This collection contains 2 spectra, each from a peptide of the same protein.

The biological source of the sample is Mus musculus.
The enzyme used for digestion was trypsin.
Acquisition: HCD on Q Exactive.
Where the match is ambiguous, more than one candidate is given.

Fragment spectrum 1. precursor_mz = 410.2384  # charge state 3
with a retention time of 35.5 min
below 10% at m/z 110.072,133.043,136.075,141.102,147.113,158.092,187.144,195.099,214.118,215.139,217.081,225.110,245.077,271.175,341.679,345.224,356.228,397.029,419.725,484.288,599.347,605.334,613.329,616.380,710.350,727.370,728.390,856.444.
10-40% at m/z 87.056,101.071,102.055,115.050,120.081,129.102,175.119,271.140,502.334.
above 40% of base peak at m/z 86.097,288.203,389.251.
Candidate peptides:
  LK[+114.0429]QENLTLR: confident
Fragment annotation: 86.097 (immonium L/I), 87.056 (immonium N), 101.071 (immonium Q), 102.055 (immonium E), 158.092 (y1-NH3), 175.119 (y1), 187.144 (LT-CO internal), 215.139 (LT internal), 271.175 (y2-NH3), 288.203 (y2), 356.228 (b2), 389.251 (y3), 484.288 (b3), 502.334 (y4), 599.347 (y5-NH3), 613.329 (b4), 616.380 (y5), 710.350 (b5-NH3), 727.370 (b5), 728.390 (y6-NH3), 856.444 (y7-NH3)

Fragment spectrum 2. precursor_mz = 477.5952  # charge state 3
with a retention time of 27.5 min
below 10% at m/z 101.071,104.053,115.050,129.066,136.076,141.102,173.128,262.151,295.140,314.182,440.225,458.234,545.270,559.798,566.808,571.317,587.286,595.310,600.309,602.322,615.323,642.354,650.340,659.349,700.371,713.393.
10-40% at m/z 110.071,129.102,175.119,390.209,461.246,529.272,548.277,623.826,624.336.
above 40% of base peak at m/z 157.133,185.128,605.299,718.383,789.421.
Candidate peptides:
  LAAGSK[+114.0429]ALGSAQSR: confident
Fragment annotation: 101.071 (immonium Q), 129.066 (AG internal), 157.133 (a2), 175.119 (y1), 185.128 (b2), 262.151 (y2), 314.182 (K[+114.0429]A internal), 390.209 (y3), 458.234 (AGSK[+114.0429] internal), 461.246 (y4), 548.277 (y5), 559.798 (y10 2+), 587.286 (y6-H2O), 605.299 (y6), 623.826 (y12 2+), 642.354 (b6), 650.340 (y13-H2O 2+), 659.349 (y13 2+), 700.371 (y7-H2O), 713.393 (b7), 718.383 (y7), 789.421 (y8)

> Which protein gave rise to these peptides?
Sterol regulatory element-binding protein 1 (Srebf1, Q9WTN3).

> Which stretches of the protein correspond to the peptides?
LAAGSKALGSAQSR (302-315), LKQENLTLR (374-382).

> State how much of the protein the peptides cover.
Residue count: 23 covered of 1134 total (2%).